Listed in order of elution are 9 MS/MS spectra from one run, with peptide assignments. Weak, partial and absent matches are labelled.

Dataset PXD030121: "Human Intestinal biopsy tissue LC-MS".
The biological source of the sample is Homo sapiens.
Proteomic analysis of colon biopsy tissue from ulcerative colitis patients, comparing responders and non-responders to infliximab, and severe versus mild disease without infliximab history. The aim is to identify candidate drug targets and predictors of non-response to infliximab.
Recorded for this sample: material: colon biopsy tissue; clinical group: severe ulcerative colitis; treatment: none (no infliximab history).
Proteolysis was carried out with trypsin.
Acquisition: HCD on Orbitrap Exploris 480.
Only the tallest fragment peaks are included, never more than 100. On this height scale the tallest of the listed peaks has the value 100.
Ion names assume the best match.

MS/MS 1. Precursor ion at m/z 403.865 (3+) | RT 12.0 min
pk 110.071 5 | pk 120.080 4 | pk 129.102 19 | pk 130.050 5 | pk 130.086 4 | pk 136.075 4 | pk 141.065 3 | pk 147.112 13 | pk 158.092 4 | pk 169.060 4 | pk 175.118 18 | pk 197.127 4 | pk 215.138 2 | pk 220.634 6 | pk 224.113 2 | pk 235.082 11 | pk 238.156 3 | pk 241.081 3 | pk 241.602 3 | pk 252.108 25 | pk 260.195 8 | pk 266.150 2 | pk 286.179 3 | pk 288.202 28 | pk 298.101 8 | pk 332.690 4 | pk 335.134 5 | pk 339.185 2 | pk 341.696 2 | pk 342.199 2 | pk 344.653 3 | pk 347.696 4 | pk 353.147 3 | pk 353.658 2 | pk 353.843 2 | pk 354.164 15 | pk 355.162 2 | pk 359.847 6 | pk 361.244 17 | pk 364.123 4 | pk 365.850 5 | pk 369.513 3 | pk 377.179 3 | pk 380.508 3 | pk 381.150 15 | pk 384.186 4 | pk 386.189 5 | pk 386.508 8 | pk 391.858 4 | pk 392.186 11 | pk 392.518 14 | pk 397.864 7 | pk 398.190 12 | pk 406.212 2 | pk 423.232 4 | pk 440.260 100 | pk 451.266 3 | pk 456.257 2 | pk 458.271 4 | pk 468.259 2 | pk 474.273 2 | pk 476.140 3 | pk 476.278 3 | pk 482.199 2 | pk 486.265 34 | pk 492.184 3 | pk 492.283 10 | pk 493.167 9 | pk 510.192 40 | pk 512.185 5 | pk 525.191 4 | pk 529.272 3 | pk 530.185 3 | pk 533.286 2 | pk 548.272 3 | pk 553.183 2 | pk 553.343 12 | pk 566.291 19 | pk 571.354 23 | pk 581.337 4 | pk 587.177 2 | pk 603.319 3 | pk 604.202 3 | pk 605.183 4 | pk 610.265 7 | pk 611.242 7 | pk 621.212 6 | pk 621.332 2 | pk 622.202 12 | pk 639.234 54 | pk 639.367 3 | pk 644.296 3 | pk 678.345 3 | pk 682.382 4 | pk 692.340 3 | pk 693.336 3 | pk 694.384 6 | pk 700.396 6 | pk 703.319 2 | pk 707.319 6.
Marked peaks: 175.118 is y1 | 288.202 is y2 | 458.271 is y4 | 571.354 is y5 | 286.179 is y5^2 | 700.396 is y6 | 548.272 is y9^2 | 365.850 is y9^3 | 252.108 is b2 | 381.150 is b3 | 510.192 is b4 | 639.234 is b5 | 158.092 is y1-17 | 440.260 is y4-18 | 220.634 is y4-18^2 | 553.343 is y5-18 | 682.382 is y6-18 | 341.696 is y6-18^2 | 235.082 is b2-17 | 364.123 is b3-17 | 492.184 is b4-18 | 493.167 is b4-17 | 622.202 is b5-17 | 224.113 is a2 | 482.199 is a4 | 611.242 is a5 | 397.864 is precursor-18^3 | 398.190 is precursor-17^3 | 197.127 is internal-T(-18.01)L | 525.191 is internal-HEEE | 110.071 is imm. H
Sequence: NHEEEIST(-18.01)LR, 0.55 / NHEEEIS(-18.01)TLR, 0.35
The doubt is over which residue is modified.
Precursor neutral mass: 1208.573 Da

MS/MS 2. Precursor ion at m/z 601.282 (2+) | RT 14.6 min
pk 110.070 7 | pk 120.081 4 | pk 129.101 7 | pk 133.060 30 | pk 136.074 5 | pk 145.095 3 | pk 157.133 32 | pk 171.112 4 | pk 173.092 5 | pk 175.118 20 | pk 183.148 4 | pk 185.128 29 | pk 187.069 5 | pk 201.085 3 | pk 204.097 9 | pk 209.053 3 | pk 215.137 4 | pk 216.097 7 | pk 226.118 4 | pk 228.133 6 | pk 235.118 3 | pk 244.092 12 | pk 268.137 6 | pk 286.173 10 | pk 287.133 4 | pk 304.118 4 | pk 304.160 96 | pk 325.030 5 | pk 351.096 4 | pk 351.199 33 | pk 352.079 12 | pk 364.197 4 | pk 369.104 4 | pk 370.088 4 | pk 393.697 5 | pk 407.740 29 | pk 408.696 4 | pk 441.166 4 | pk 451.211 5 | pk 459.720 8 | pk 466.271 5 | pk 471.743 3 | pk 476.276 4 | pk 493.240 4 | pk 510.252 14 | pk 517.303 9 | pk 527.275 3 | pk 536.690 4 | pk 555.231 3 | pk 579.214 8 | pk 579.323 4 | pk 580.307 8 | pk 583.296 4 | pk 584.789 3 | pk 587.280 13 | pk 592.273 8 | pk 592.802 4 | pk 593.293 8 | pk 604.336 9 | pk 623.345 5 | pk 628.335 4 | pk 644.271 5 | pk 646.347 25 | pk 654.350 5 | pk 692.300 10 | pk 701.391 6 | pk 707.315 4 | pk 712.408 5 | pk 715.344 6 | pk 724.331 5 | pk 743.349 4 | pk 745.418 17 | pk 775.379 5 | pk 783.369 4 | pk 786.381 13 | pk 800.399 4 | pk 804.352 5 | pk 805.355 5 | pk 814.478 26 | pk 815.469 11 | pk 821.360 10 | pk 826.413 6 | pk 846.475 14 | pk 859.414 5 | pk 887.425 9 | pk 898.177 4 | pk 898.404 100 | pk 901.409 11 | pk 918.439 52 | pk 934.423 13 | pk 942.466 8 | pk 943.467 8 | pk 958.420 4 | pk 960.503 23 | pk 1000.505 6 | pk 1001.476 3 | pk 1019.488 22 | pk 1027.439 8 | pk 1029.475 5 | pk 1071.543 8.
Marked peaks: 175.118 is y1 | 304.160 is y2 | 579.214 is y4 | 692.300 is y5 | 934.423 is y7 | 268.137 is b2 | 623.345 is b5 | 783.369 is b6 | 898.404 is b7 | 1027.439 is b8 | 287.133 is y2-17 | 364.197 is b3-17 | 493.240 is b4-17 | 592.273 is precursor-18^2
Sequence: (-18.01)-ERLELC(+57.02)DER, 0.30
Precursor neutral mass: 1200.549 Da

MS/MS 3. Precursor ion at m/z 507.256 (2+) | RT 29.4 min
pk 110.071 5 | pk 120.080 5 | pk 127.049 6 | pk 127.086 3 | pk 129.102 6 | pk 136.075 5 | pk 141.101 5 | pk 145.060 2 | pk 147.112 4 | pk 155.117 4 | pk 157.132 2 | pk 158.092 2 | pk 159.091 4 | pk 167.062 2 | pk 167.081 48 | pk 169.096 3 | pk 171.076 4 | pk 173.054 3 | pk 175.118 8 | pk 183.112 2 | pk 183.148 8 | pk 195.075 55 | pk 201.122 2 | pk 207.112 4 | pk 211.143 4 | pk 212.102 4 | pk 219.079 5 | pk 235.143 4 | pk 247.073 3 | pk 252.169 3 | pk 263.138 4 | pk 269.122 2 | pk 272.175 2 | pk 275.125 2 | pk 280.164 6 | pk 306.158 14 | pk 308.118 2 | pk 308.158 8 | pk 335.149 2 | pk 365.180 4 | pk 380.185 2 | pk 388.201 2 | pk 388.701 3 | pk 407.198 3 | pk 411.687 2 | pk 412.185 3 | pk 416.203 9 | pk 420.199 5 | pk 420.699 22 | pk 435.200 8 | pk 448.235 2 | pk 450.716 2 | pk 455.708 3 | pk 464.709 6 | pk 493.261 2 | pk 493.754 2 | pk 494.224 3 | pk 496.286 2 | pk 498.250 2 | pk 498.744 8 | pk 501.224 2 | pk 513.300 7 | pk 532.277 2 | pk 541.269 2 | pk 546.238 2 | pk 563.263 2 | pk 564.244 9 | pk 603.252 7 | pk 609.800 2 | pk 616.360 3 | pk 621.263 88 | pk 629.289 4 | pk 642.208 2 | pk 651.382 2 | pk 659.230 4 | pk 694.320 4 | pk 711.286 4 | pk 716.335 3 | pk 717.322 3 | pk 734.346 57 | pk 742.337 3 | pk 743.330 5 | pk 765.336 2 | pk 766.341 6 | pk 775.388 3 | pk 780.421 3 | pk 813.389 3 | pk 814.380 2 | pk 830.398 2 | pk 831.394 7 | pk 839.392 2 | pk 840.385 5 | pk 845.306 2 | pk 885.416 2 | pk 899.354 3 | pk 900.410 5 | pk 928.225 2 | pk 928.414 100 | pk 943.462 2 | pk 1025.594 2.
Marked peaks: 175.118 is y1 | 306.158 is y2 | 435.200 is y3 | 564.244 is y4 | 621.263 is y5 | 734.346 is y6 | 831.394 is y7 | 416.203 is y7^2 | 450.716 is y8^2 | 183.112 is b2 | 280.164 is b3 | 839.392 is b8 | 158.092 is y1-17 | 603.252 is y5-18 | 716.335 is y6-18 | 717.322 is y6-17 | 813.389 is y7-18 | 814.380 is y7-17 | 407.198 is y7-18^2 | 155.117 is a2 | 252.169 is a3 | 498.250 is precursor-18^2 | 498.744 is precursor-17^2
Sequence: LS(-18.01)PLGEEMR, 0.90
Modifications: dehydration on S2; Formula: C43H72N12O14S; Calculated mass: 1012.5012 Da; Share of listed intensity explained: 35%; Backbone bonds with an ion: 8 of 8; Precursor neutral mass: 1012.497 Da

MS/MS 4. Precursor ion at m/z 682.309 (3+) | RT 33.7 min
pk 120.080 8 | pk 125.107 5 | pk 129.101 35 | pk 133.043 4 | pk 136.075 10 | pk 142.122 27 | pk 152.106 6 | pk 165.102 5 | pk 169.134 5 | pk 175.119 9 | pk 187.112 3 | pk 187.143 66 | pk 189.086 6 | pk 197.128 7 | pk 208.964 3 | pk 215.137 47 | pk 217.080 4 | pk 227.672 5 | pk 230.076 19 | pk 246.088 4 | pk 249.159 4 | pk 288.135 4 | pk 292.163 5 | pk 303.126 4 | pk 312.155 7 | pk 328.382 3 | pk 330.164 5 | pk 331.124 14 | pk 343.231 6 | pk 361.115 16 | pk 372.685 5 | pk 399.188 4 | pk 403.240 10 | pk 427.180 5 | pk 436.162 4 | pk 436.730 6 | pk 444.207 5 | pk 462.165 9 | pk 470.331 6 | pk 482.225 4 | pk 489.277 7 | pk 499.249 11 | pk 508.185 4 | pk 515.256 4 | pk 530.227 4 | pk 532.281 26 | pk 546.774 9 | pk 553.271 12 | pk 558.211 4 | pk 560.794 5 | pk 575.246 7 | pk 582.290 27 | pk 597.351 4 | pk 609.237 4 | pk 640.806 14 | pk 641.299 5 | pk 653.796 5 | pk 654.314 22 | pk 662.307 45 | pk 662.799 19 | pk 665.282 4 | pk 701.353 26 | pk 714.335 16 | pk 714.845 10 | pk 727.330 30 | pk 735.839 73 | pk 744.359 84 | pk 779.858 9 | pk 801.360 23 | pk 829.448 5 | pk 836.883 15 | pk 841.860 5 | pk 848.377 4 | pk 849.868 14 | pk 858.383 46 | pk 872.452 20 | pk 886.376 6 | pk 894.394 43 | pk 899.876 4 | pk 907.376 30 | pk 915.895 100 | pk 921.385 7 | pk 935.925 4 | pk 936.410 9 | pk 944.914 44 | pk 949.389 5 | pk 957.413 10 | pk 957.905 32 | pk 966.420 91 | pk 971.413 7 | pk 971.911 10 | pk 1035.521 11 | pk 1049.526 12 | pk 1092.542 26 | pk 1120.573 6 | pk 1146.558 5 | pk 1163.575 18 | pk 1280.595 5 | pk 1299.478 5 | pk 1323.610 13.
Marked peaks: 175.119 is y1 | 403.240 is y3 | 532.281 is y4 | 744.359 is y6 | 372.685 is y6^2 | 872.452 is y7 | 436.730 is y7^2 | 1035.521 is y8 | 1092.542 is y9 | 546.774 is y9^2 | 1163.575 is y10 | 582.290 is y10^2 | 1323.610 is y11 | 662.307 is y11^2 | 735.839 is y12^2 | 801.360 is y13^2 | 858.383 is y14^2 | 915.895 is y15^2 | 966.420 is y16^2 | 215.137 is b2 | 330.164 is b3 | 444.207 is b4 | 575.246 is b5 | 165.102 is y2-17^2 | 515.256 is y4-17 | 727.330 is y6-17 | 1146.558 is y10-17 | 653.796 is y11-17^2 | 849.868 is y14-17^2 | 907.376 is y15-17^2 | 957.413 is y16-18^2 | 957.905 is y16-17^2 | 197.128 is b2-18 | 312.155 is b3-18 | 427.180 is b4-17 | 187.143 is a2 | 189.086 is internal-TD-28 | 217.080 is internal-TD | 230.076 is internal-DN | 246.088 is internal-NM | 292.163 is internal-YK | 331.124 is internal-TDN | 361.115 is internal-DNM | 436.162 is internal-FC(+57.02)AG | 462.165 is internal-TDNM | 508.185 is internal-DNMF | 120.080 is imm. F | 133.043 is imm. C(cam) | 136.075 is imm. Y
Sequence: ITDNMFC(+57.02)AGYKPDEGK(+43.01)R, 0.80
Precursor neutral mass: 2043.905 Da

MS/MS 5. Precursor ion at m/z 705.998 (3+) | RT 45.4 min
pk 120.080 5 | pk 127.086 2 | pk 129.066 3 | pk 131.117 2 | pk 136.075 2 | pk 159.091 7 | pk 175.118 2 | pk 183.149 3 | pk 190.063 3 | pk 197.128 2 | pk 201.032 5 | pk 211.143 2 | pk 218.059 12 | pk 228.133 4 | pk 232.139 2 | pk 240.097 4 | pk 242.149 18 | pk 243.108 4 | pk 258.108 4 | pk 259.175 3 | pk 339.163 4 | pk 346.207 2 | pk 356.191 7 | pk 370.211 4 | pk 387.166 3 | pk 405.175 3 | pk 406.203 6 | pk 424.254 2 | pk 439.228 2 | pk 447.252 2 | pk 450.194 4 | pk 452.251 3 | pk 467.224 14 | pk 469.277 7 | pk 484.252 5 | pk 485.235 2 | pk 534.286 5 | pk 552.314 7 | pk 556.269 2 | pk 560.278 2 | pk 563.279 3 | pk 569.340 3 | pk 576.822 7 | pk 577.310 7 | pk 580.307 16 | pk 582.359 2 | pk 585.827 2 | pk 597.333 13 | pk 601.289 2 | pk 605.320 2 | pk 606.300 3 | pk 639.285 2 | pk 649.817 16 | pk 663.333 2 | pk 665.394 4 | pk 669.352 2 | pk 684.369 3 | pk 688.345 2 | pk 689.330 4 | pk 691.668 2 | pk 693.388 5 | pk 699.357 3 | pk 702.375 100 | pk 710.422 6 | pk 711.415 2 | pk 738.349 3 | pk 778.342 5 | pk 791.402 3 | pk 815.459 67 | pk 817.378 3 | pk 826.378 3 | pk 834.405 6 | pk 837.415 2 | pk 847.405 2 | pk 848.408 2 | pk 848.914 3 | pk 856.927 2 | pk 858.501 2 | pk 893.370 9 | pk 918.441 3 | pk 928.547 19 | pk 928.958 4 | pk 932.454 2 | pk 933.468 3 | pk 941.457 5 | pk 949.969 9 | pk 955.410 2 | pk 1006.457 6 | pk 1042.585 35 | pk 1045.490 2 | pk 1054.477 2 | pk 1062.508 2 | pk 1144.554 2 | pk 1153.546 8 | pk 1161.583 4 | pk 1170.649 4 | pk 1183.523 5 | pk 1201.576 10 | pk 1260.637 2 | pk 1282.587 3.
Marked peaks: 175.118 is y1 | 232.139 is y2 | 406.203 is y4 | 577.310 is y5 | 834.405 is y7 | 933.468 is y8 | 1062.508 is y9 | 1161.583 is y10 | 1260.637 is y11 | 699.357 is y12^2 | 856.927 is y15^2 | 949.969 is y16^2 | 218.059 is b2 | 955.410 is b8 | 1054.477 is b9 | 1183.523 is b10 | 1282.587 is b11 | 560.278 is y5-17 | 688.345 is y6-18 | 817.378 is y7-17 | 1045.490 is y9-17 | 1144.554 is y10-17 | 848.408 is y15-17^2 | 941.457 is y16-17^2 | 190.063 is a2 | 159.091 is imm. W | 848.914 is y15-17^2 isotope
Sequence: GC(+57.02)WDSIHVVEVQEK(+43.01)SSGR, 0.90
Modifications: carbamidomethylation on C2 and carbamylation on K14; Formula: C88H138N28O31S; Calculated mass: 2114.9804 Da; Share of listed intensity explained: 16%; Backbone bonds with an ion: 12 of 17; Precursor neutral mass: 2114.972 Da

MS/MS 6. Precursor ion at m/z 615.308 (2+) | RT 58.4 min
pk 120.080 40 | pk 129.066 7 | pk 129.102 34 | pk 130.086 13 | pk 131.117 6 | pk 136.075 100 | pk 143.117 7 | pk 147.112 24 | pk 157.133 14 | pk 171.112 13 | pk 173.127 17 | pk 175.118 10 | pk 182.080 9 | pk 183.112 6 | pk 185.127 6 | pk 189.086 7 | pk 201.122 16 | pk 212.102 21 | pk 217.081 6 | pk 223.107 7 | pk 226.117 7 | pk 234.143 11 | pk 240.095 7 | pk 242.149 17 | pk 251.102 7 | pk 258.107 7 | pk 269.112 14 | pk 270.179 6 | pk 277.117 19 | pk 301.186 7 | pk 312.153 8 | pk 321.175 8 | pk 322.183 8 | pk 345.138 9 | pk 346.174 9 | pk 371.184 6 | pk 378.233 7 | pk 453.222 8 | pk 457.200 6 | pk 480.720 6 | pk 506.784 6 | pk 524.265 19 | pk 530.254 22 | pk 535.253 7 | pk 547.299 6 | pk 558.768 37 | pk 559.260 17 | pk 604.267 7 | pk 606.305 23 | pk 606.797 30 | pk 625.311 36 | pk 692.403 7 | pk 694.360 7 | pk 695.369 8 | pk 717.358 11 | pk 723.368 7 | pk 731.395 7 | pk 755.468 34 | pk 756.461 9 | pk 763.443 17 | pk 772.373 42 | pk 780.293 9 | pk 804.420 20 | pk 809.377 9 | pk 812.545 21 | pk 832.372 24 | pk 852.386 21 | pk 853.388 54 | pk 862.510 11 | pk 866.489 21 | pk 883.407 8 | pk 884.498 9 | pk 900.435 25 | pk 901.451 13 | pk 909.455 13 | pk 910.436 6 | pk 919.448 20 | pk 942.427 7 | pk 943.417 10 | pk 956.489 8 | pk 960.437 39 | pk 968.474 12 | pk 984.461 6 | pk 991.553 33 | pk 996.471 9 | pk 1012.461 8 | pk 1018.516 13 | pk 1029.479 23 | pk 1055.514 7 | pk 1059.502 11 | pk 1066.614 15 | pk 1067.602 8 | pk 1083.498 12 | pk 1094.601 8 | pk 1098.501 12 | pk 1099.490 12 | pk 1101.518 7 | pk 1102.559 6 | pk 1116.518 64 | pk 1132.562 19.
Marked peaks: 147.112 is y1 | 234.143 is y2 | 321.175 is y3 | 695.369 is y6 | 832.372 is y7 | 960.437 is y8 | 480.720 is y8^2 | 1059.502 is y9 | 530.254 is y9^2 | 1116.518 is y10 | 558.768 is y10^2 | 171.112 is b2 | 270.179 is b3 | 535.253 is b5 | 996.471 is b9 | 1083.498 is b10 | 129.102 is y1-18 | 130.086 is y1-17 | 942.427 is y8-18 | 943.417 is y8-17 | 1098.501 is y10-18 | 1099.490 is y10-17 | 143.117 is a2 | 968.474 is a9 | 1055.514 is a10 | 606.305 is precursor-18^2 | 606.797 is precursor-17^2 | 120.080 is imm. F
Sequence: LGVQDLFNSSK, carrying a sodium ion in place of a proton (+21.982 Da) at an undetermined site, 0.90
Precursor neutral mass: 1228.601 Da

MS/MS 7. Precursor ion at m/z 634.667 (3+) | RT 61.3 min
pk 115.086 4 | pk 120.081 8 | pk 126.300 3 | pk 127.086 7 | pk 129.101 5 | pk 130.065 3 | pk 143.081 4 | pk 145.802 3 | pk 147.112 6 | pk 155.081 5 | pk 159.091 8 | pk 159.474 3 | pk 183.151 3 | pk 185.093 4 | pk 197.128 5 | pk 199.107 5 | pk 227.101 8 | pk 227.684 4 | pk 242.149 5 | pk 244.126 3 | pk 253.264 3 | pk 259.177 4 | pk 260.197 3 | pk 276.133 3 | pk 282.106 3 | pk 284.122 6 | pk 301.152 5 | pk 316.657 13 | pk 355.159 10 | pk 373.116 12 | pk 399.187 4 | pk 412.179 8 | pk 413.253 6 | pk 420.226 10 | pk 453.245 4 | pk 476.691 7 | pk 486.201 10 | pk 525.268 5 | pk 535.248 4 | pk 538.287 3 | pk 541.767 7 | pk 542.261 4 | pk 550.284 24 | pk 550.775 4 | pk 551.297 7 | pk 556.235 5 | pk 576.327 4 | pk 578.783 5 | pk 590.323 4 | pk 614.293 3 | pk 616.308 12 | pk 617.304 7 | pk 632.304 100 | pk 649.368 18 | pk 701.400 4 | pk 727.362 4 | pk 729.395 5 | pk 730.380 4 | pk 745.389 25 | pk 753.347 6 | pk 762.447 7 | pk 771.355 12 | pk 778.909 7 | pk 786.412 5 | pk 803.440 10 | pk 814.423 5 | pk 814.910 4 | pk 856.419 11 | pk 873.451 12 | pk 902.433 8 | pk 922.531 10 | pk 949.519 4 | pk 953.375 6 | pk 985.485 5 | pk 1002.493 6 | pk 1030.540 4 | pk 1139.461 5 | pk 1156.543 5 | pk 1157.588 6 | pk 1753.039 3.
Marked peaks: 147.112 is y1 | 260.197 is y2 | 420.226 is y3 | 535.248 is y4 | 632.304 is y5 | 316.657 is y5^2 | 745.389 is y6 | 873.451 is y7 | 1002.493 is y8 | 550.284 is y9^2 | 578.783 is y10^2 | 143.081 is b2 | 242.149 is b3 | 413.253 is b4 | 803.440 is b8 | 1157.588 is b11 | 129.101 is y1-18 | 614.293 is y5-18 | 856.419 is y7-17 | 541.767 is y9-17^2 | 453.245 is b5-17 | 616.308 is b6-17 | 729.395 is b7-17 | 786.412 is b8-17 | 115.086 is a2 | 127.086 is internal-GP-28 | 155.081 is internal-GP | 199.107 is internal-PE-28 | 227.101 is internal-PE | 284.122 is internal-GPE | 355.159 is internal-PEQ | 373.116 is internal-PDC(+57.02) | 412.179 is internal-GPEQ | 486.201 is internal-LPDC(+57.02)
Sequence: AAVK(+43.01)GYLGPEQLPDC(+57.02)LK, 0.90
Modifications: carbamylation on K4 and carbamidomethylation on C15; Formula: C84H136N22O26S; Calculated mass: 1900.9717 Da; Share of listed intensity explained: 61%; Backbone bonds with an ion: 13 of 16; Precursor neutral mass: 1900.979 Da

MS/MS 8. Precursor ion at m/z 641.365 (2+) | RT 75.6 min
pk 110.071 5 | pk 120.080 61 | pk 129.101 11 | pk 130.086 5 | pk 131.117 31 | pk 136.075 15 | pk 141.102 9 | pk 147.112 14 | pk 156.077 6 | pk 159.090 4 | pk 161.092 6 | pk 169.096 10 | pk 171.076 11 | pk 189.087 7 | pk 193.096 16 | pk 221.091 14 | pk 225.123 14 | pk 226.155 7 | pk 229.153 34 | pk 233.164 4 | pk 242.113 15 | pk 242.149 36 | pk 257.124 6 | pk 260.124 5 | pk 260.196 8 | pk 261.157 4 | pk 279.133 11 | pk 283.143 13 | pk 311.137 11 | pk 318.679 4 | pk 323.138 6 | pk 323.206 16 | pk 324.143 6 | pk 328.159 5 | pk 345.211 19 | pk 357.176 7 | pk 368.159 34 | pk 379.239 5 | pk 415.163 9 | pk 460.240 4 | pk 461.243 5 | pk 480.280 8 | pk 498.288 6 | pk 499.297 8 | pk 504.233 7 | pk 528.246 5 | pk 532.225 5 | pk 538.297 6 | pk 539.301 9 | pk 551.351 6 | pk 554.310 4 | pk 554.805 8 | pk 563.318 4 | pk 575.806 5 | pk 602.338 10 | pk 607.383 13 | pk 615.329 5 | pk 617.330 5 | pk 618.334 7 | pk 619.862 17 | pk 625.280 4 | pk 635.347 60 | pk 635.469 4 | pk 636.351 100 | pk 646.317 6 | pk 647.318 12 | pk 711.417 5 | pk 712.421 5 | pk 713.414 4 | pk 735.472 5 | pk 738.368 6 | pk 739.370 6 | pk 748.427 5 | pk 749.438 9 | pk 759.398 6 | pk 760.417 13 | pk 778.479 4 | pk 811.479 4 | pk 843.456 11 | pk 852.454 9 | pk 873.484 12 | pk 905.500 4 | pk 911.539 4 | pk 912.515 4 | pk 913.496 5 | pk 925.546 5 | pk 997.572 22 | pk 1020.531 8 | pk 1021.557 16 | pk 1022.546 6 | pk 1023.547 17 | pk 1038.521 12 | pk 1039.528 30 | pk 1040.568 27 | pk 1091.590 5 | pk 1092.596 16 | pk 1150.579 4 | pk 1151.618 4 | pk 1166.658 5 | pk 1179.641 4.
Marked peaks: 147.112 is y1 | 260.196 is y2 | 607.383 is y5 | 778.479 is y6 | 925.546 is y7 | 1040.568 is y8 | 242.149 is b2 | 357.176 is b3 | 129.101 is y1-18 | 130.086 is y1-17 | 1023.547 is y8-17 | 1151.618 is y9-17 | 575.806 is y9-18^2 | 225.123 is b2-17 | 120.080 is imm. F
Sequence: LQDFK(+43.01)SFLLK, 0.90
Modifications: carbamylation on K5; Formula: C61H96N14O16; Calculated mass: 1280.7129 Da; Share of listed intensity explained: 20%; Backbone bonds with an ion: 6 of 9; Precursor neutral mass: 1280.715 Da

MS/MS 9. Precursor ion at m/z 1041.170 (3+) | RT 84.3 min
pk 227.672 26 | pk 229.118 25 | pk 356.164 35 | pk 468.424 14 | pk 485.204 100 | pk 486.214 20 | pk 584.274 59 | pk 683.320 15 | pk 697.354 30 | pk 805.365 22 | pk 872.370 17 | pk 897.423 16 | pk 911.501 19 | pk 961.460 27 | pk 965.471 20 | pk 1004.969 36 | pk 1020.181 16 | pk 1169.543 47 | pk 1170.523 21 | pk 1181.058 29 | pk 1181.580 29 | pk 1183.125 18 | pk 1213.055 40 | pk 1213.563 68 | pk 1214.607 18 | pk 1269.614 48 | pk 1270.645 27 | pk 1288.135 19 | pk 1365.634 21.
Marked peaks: 1169.543 is y9 | 1365.634 is y11 | 683.320 is y11^2 | 805.365 is y13^2 | 897.423 is y15^2 | 961.460 is y16^2 | 1004.969 is y17^2 | 1213.055 is y21^2 | 1269.614 is y22^2 | 356.164 is b3 | 485.204 is b4 | 584.274 is b5 | 697.354 is b6 | 229.118 is internal-VE | 1213.563 is y21^2 isotope
Sequence: C(+39.99)IVEVISDTLSKPSPM(+15.99)PVSQEC(+57.02)FETLR, 0.20 / C(+39.99)IVEVISDTLSKPSP(+15.99)MPVSQEC(+57.02)FETLR, 0.15
The doubt is over which residue is modified.
Precursor neutral mass: 3120.488 Da